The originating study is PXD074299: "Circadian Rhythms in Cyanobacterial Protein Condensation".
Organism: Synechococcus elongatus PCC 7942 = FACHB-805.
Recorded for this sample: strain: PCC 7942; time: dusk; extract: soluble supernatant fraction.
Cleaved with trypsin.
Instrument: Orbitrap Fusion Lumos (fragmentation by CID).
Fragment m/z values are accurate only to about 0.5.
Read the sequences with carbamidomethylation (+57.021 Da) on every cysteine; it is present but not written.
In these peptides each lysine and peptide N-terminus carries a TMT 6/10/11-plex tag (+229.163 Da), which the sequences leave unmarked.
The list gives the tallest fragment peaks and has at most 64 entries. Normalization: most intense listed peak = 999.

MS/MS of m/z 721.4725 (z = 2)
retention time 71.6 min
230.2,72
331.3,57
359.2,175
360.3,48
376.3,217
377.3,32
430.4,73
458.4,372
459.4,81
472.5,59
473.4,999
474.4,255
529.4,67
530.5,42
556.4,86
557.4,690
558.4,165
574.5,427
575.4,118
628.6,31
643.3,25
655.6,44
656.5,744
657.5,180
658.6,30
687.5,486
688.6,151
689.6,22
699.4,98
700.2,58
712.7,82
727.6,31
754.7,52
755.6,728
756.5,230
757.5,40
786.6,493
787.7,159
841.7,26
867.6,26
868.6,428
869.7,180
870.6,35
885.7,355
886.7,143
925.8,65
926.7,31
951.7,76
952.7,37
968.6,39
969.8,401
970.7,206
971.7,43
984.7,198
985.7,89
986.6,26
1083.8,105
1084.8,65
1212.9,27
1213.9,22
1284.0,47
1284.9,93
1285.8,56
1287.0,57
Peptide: EVVVVITPK (prob. 0.99)
Modified residues: only the fixed ones
Chemical formula: C62[13C]8H122N12[15N]2O17
Precursor mass error: -1.2 ppm
Share of listed intensity explained: 89%
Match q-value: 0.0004
Precursor neutral mass: 1440.930 Da
Fragment assignments:
331.3,a1+
359.2,b1+
360.3,b1+ isotope
376.3,y1+
377.3,y1+ isotope
430.4,a2+
458.4,b2+
459.4,b2+ isotope
473.4,y2+
474.4,y2+ isotope
529.4,a3+
556.4,y3-H2O+
557.4,b3+
558.4,b3+ isotope
574.5,y3+
575.4,y3+ isotope
656.5,b4+
657.5,b4+ isotope
687.5,y4+
688.6,y4+ isotope
712.7,precursor-H2O++
727.6,a5+
755.6,b5+
756.5,b5+ isotope
786.6,y5+
787.7,y5+ isotope
867.6,y6-H2O+
868.6,b6+
869.7,b6+ isotope
885.7,y6+
886.7,y6+ isotope
951.7,b7-H2O+
969.8,b7+
970.7,b7+ isotope
984.7,y7+
985.7,y7+ isotope
1083.8,y8+
1084.8,y8+ isotope